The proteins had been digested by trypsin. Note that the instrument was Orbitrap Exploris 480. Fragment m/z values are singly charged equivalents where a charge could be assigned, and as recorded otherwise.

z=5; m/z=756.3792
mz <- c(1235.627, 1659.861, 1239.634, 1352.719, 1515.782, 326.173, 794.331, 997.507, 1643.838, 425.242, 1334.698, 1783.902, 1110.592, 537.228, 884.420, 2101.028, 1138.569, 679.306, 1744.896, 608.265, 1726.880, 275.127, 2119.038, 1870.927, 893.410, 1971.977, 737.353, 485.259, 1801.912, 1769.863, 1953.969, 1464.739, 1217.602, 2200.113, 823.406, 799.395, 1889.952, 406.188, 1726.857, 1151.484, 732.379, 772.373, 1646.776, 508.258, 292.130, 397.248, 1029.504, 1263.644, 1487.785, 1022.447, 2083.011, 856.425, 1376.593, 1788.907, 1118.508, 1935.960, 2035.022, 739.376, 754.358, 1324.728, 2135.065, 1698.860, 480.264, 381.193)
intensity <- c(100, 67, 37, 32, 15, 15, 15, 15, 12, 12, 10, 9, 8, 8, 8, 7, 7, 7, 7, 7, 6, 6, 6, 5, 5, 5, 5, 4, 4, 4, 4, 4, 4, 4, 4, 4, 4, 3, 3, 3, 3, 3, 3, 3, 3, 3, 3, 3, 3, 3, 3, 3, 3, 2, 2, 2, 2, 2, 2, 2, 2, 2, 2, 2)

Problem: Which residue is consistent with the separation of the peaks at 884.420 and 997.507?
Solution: Difference 113.087, in line with leucine or isoleucine (L/I) (residue mass 113.084).

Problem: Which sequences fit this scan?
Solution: {"HHPLHDFILELYQTGSTEPVEVPPELC[+57.0215]HGIQGK": 0.99}

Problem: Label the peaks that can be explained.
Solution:
275.127 b2
292.130 int. YQ
326.173 int. EPV
425.242 int. PVEV
732.379 y13++
737.353 b6
799.395 y7
856.425 a7
884.420 b7
997.507 b8
1110.592 b9
1138.569 y10
1235.627 y11
1239.634 b10
1324.728 a11
1334.698 y12
1352.719 b11
1487.785 a12
1515.782 b12
1643.838 b13
1659.861 y15
1726.880 b14-H2O
1744.896 b14
1783.902 b15-H2O
1788.907 y16
1801.912 b15
1870.927 b16-H2O
1889.952 y17
1971.977 b17-H2O
2101.028 b18-H2O
2119.038 b18
2135.065 y20

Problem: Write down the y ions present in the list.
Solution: y7, y10, y11, y12, y13, y15, y16, y17 and y20.

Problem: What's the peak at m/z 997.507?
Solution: Ion b8 is the peak at m/z 997.507: the first 8 residues (HHPLHDFI), charge 1+.